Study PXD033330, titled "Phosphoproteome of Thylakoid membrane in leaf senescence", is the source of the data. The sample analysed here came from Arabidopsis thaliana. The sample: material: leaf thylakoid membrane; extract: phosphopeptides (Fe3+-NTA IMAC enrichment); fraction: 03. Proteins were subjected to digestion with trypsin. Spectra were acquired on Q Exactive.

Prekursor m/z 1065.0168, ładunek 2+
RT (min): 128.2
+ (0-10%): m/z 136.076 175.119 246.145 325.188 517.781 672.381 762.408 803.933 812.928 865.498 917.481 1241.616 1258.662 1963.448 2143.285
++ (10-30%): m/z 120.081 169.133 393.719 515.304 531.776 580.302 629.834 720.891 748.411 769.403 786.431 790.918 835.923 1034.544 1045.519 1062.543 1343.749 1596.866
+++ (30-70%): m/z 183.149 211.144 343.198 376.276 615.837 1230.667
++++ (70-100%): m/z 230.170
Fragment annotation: 120.08 -> imm. F, 230.17 -> whole tag, 246.15 -> y2, 325.19 -> y3-H2O, 343.20 -> y3, 515.30 -> b3, 580.30 -> b8(2+), 629.83 -> b9(2+), 720.89 -> b11-H3PO4(2+), 769.40 -> b5-NH3, 786.43 -> b5, 1034.54 -> a7, 1045.52 -> b7-NH3, 1062.54 -> b7, 1230.67 -> a9, 1258.66 -> b9
Interpretation: [+229.1629]-GIDRDFEPVLS[+79.9663]M[+15.9949]TPLN
Match confidence: 0.85
Runners-up: [+229.1629]-GIDRDFEPVLSM[+15.9949]T[+79.9663]PLN 0.15
Same sequence; the site is what is uncertain.
Modifications: a TMT 6/10/11-plex tag on the N-terminus, phosphorylation on S11 and oxidation on M12; Elemental formula: C87[13C]4H147N21[15N]O32PS; Monoisotopic mass: 2128.0115 Da; Error: +3.6 ppm; Intensity explained: 50%; Backbone bonds with an ion: 7 of 15; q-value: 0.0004; From protein: Photosystem II CP43 reaction center protein (psbC, P56778); Taxon: Arabidopsis thaliana; Observed mass: 2128.019 Da; Order taken from the database: G1-D3, R4-D5, F6-E7, L10-T13, L15-N16